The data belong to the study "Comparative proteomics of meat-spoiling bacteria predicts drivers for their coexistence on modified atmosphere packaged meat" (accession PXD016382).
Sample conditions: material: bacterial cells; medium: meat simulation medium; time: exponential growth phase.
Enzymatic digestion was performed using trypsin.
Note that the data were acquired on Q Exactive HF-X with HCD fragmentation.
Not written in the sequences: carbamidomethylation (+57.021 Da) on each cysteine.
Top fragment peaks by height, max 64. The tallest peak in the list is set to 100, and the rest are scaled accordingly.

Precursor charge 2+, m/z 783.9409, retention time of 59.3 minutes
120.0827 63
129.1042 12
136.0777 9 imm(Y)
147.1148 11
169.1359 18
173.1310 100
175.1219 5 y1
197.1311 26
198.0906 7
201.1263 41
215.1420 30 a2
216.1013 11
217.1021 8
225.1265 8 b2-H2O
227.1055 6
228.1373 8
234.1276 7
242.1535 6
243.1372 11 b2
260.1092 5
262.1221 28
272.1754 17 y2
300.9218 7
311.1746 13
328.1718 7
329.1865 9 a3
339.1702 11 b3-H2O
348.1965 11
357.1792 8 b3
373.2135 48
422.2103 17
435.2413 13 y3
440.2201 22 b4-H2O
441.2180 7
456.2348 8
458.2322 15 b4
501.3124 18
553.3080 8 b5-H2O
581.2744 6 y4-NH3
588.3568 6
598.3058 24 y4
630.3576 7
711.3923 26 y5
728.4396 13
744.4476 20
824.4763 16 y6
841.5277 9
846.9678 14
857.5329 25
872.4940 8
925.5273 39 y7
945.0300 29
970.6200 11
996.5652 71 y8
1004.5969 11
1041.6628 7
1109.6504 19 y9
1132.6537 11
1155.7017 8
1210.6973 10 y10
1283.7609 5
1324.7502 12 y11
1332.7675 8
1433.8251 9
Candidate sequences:
1) EINTLATLIYYPR (prob. 0.99)
Modified residues: none | Formula: C73H115N17O21 | Error: +14.0 ppm | Bond coverage: 11 of 12 | Protein match: Fructose-1,6-bisphosphatase class 3 (fbp, A0A2X0R7D9) | Species: Brochothrix thermosphacta | Precursor neutral mass: 1565.867 Da | Stretches of unproven order: E1-I2